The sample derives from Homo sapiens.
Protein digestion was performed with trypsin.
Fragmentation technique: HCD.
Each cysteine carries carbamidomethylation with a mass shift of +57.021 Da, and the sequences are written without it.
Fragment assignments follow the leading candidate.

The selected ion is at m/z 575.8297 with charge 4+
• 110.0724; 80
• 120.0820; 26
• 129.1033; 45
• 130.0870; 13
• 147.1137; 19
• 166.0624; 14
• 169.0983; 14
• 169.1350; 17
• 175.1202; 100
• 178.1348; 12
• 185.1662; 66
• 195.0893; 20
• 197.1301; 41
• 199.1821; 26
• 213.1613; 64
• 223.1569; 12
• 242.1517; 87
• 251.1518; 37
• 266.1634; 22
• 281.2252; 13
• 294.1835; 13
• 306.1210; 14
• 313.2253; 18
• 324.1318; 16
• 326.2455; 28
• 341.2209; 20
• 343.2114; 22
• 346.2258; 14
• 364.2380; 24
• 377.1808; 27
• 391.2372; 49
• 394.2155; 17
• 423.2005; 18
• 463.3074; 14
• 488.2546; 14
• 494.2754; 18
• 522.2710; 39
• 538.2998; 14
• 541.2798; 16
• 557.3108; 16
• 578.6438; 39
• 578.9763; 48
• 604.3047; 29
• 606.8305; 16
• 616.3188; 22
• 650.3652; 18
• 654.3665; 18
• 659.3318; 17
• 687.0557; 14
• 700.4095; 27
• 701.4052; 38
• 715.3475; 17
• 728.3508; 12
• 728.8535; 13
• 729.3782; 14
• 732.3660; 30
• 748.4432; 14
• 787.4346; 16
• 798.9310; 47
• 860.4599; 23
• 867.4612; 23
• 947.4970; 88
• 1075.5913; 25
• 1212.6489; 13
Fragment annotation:
* 175.1202 = y(1)
* 947.4970 = y(8)
* 242.1517 = b(3)
* 110.0724 = imm. H
* 578.9763 = y(15)+++ isotope
* 798.9310 = y(14)++
* 578.6438 = y(15)+++
* 732.3660 = y(6)
* 604.3047 = y(5)
* 326.2455 = int. LVL
* 377.1808 = y(3)
* 1075.5913 = y(9)
* 364.2380 = int. LIH
* 867.4612 = y(15)++
* 860.4599 = y(7)
* 341.2209 = b(4)
* 423.2005 = int. HGEV
* 313.2253 = a(4)
* 715.3475 = y(6)-NH3
* 606.8305 = y(10)++
* 324.1318 = int. HGE
* 463.3074 = int. VLIH
* 687.0557 = y(18)+++
* 538.2998 = y(9)++
* 306.1210 = int. HGE-H2O
* 1212.6489 = y(10)
Candidate sequences:
1) GALVLIHGEVVHKSKQNLSDR: 0.99
Elemental formula: C100H170N32O30
Theoretical neutral mass: 2299.2761 Da
Mass error: +5.9 ppm
Backbone bonds with an ion: 12 of 20
Taxon: Homo sapiens
Neutral mass: 2299.290 Da
Stretches of unproven order: G1-L3, G8-V11, N17-L18, S19-D20